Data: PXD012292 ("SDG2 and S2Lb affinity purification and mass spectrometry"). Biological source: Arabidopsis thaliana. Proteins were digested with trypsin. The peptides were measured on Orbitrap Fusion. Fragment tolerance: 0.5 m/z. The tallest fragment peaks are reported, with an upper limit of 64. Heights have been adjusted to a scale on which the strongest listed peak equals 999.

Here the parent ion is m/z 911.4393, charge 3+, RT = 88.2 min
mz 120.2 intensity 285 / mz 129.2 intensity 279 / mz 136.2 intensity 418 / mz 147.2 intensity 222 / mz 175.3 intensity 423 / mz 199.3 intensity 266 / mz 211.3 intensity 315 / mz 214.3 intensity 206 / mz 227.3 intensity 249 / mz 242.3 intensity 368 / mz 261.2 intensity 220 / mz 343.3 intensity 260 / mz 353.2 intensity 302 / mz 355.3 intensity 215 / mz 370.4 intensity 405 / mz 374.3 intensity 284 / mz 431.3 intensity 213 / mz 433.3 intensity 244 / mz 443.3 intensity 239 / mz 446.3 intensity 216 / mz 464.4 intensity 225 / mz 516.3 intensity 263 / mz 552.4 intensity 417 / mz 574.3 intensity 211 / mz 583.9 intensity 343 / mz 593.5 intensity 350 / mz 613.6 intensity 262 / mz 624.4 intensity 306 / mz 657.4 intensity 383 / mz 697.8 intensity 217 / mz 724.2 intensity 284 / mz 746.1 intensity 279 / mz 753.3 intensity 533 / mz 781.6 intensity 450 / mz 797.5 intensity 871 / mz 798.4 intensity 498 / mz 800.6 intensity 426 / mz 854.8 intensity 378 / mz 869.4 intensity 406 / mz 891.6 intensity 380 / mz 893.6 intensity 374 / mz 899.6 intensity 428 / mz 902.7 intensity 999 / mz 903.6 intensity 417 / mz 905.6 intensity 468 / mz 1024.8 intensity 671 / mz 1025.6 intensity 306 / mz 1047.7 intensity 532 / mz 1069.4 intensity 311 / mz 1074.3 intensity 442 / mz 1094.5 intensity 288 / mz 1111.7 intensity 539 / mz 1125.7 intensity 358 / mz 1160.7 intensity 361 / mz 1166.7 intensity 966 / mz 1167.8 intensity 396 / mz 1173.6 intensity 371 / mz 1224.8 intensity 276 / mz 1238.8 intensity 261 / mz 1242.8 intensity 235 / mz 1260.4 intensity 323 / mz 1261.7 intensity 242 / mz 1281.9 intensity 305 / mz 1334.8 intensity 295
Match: QLQPQEYNTGTFTLSNLGM(ox)FGVDR
Posterior probability: 0.99
Other candidates: none
Calculated monoisotopic mass: 2731.2912 Da; Mass error: +1.8 ppm; Matched intensity: 28%; Bonds covered: 9 of 23; Precursor neutral mass: 2731.296 Da; Residues whose order the peaks leave open: Q1-L2, P4-T13, N16-L17, G18-M19, G21-D23
Matched peaks:
- imm F, 120.2
- imm Y, 136.2
- y_1, 175.3
- a_2, 214.3
- b_2, 242.3
- b_3, 370.4
- y_4, 446.3
- y_5, 593.5
- b_13-H2O 2+, 746.1
- y_7, 797.5
- y_7 isotope, 798.4
- parent-H2O 3+, 905.6
- y_9, 1024.8
- y_9 isotope, 1025.6
- y_10, 1111.7
- y_11, 1224.8